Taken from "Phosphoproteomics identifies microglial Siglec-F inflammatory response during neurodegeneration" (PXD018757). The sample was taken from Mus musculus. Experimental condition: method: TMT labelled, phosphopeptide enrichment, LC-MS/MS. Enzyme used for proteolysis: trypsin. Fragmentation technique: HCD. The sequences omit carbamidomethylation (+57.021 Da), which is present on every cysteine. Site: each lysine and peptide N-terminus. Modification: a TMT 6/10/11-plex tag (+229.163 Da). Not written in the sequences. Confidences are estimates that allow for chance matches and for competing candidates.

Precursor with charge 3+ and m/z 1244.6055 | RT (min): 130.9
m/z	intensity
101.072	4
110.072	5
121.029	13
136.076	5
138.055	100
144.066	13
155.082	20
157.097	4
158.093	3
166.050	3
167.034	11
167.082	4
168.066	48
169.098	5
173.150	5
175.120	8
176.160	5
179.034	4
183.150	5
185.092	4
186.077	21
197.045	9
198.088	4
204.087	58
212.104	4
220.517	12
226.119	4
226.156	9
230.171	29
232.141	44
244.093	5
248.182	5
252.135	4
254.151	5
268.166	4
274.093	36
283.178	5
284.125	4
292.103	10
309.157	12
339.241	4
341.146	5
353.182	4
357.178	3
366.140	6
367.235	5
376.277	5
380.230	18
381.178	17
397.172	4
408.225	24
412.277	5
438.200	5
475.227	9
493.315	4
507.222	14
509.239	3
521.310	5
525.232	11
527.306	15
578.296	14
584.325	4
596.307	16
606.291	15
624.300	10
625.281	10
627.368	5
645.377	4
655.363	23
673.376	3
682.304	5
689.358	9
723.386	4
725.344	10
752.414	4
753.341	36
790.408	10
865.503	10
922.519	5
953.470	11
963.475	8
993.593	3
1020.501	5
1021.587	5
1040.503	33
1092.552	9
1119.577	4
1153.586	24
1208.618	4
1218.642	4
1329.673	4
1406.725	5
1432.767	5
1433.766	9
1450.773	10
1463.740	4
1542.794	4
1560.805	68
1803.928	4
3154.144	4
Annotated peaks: 101.072 is Q immonium; 136.076 is Y immonium; 158.093 is y1-NH3; 175.120 is y1; 212.104 is int. GPG; 226.119 is int. GAP; 230.171 is whole tag; 232.141 is y2; 244.093 is int. DGA; 252.135 is int. PPG; 254.151 is int. VPG; 268.166 is int. PIG; 284.125 is int. PGE; 309.157 is int. PGPG; 341.146 is int. DGAP; 357.178 is int. IQD; 367.235 is int. PIGV; 381.178 is int. PPGE; 397.172 is b1; 408.225 is int. PGPGV; 412.277 is b2-H3PO4; 438.200 is int. PPGEG; 475.227 is y4; 521.310 is int. PGPGVI; 525.232 is int. PPGEGS; 527.306 is b3-H3PO4; 584.325 is b4-H3PO4; 625.281 is b3; 655.363 is b5-H3PO4; 682.304 is b4; 689.358 is y6; 725.344 is a5; 752.414 is b6-H3PO4; 753.341 is b5; 790.408 is y7; 865.503 is b7-H3PO4; 922.519 is b8-H3PO4; 953.470 is y8; 963.475 is b7; 1020.501 is b8; 1021.587 is b9-H3PO4; 1040.503 is y9; 1092.552 is y22++; 1119.577 is b9; 1153.586 is y10; 1218.642 is b10; 1406.725 is y13; 1450.773 is b13-H3PO4; 1463.740 is y14; 1542.794 is y15-H2O; 1560.805 is y15; 1803.928 is y18
Peptide call: S[Phospho]LDGAPIGVVDQSPPGEGSVPGPGVISYTTIQDGR - 0.90
Precursor error: -9.3 ppm
Intensity explained: 50%
Backbone bonds with an ion: 21 of 34
From protein: Band 4.1-like protein 2 (Epb41l2, O70318)
Residues: 543-577